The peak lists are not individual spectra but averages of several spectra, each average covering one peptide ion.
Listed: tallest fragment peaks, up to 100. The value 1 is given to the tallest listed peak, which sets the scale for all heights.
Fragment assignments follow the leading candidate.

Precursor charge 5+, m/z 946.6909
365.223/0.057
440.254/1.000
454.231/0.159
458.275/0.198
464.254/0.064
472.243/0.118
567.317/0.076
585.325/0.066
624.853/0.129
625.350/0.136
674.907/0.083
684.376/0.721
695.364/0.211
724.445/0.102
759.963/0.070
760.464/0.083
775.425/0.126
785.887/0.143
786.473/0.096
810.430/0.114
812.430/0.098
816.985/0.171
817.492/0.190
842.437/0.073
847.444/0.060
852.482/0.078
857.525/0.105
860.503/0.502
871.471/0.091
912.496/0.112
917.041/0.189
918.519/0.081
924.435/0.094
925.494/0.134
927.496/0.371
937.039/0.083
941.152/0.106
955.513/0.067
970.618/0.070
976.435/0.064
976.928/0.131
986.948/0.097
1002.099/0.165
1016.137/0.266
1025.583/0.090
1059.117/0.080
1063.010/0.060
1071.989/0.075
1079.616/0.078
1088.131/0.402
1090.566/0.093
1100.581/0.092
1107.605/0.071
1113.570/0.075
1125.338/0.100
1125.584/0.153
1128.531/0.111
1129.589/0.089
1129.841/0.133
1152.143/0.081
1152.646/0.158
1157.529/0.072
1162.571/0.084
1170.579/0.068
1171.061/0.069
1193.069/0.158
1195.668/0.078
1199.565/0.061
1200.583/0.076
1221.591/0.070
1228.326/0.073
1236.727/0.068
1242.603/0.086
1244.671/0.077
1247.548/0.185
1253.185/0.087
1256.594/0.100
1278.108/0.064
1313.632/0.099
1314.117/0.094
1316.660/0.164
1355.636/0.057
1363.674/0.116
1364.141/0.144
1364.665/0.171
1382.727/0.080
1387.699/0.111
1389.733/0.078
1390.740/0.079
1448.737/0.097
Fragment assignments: y4 (458.275), y7 +SKL (786.473), y8 +A (857.525), y9 +L (970.618), y12++ +LQH (674.907), y13++ +V (724.445), y14++ +A (759.963), y15++ +N (816.985), y16++ +S (860.503), y17++ +L (917.041), y19++ +LG (1002.099), y21++ +GN[+0.9840] (1088.131), y22++ +E (1152.646), y24++ +NS (1253.185), y27++ +DFE (1448.737), b5 (472.243), b6 +I (585.325), b16++ (812.430), b24++ (1278.108), b26++ +GN[+0.9840] (1364.141), y18-NH3++ (937.039), y21-NH3++ (1079.616), y24-NH3++ (1244.671), y26-NH3++ (1382.727), b5-H2O (454.231), b6-H2O (567.317), b26-NH3++ (1355.636), y14++ isotope (760.464), y15++ isotope (817.492), b26++ isotope (1364.665)
First choice: TIAGEIGSSTMPHKVNPIDFENSEGN[+0.9840]LGLSNAVLQHLASKLPVSR
Confidence: low, 55%
Could also be: TIAGEIGSSTMPHKVNPIDFEN[+0.9840]SEGNLGLSNAVLQHLASKLPVSR (very low, 25%); TIAGEIGSSTMPHKVN[+0.9840]PIDFENSEGNLGLSNAVLQHLASKLPVSR (very low, 10%)
The doubt is over which residue is modified.
Protein's organism: Escherichia coli

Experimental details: The analysed material came from Escherichia coli. The peptide ions were fragmented by HCD.